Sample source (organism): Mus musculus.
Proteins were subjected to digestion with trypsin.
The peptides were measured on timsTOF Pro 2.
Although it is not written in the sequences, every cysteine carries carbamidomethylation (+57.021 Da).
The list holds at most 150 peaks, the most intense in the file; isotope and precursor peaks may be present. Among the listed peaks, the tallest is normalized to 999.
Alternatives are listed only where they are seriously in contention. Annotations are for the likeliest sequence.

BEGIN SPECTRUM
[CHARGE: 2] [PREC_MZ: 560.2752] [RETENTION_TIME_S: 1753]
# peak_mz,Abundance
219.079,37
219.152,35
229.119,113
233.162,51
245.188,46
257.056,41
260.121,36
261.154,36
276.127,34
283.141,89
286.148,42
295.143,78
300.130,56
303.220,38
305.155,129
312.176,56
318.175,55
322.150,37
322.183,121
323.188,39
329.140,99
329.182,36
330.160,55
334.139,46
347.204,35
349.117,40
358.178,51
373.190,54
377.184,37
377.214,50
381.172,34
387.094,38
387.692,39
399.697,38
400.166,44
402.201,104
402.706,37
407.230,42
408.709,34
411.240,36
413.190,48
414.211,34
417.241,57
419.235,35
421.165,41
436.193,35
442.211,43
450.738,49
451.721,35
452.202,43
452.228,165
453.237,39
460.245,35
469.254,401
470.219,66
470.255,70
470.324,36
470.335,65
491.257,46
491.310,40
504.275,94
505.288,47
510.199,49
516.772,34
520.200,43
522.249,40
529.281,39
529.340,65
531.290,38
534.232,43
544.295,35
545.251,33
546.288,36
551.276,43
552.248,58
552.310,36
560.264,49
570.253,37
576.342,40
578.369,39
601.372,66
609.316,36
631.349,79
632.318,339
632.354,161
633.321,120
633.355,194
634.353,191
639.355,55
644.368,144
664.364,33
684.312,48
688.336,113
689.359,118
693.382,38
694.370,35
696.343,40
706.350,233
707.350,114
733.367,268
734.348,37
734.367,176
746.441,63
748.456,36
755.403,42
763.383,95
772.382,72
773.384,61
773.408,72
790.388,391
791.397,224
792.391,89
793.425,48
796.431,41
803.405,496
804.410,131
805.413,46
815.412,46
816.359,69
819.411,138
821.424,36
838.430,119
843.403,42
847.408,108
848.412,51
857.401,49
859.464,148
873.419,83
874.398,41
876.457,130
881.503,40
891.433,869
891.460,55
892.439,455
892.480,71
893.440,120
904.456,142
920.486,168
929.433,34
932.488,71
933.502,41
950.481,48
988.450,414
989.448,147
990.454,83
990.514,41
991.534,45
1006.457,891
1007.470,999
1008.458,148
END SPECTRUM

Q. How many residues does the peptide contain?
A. Number of residues: 9.

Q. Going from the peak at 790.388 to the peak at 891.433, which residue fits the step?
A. The residue matching the gap of 101.045 is threonine (T), residue mass 101.048.

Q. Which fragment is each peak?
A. 322.183 -> y2 +FR | 469.254 -> y3 +F | 632.318 -> y4 +Y | 733.367 -> y5 +T | 790.388 -> y6 +G | 891.433 -> y7 +T | 1006.457 -> y8 +D | 229.119 -> b2 +ID | 330.160 -> b3 +T | 305.155 -> y2-NH3 | 452.228 -> y3-NH3 | 358.178 -> y5-H2O^2+ | 772.382 -> y6-H2O | 873.419 -> y7-H2O | 874.398 -> y7-NH3 | 988.450 -> y8-H2O | 470.219 -> b5-H2O | 551.276 -> parent-H2O^2+ | 260.121 -> int TGT | 323.188 -> y2 M+1 | 470.255 -> y3 M+1 | 633.321 -> y4 M+1 | 734.367 -> y5 M+1 | 773.384 -> y6-H2O M+1 | 791.397 -> y6 M+1 | 892.439 -> y7 M+1 | 893.440 -> y7 M+2 | 989.448 -> y8-H2O M+1 | 990.454 -> y8-H2O M+2

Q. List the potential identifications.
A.
1. IDTGTYFFR, high

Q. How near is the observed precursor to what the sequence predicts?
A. Compared with the calculated m/z (560.2771), the error amounts to -3.4 ppm.

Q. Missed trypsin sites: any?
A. None present.

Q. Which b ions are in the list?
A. b2 and b3.

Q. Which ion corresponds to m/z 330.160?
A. The peak at m/z 330.160 comes from b3, that is, the first 3 residues (IDT), charge 1+.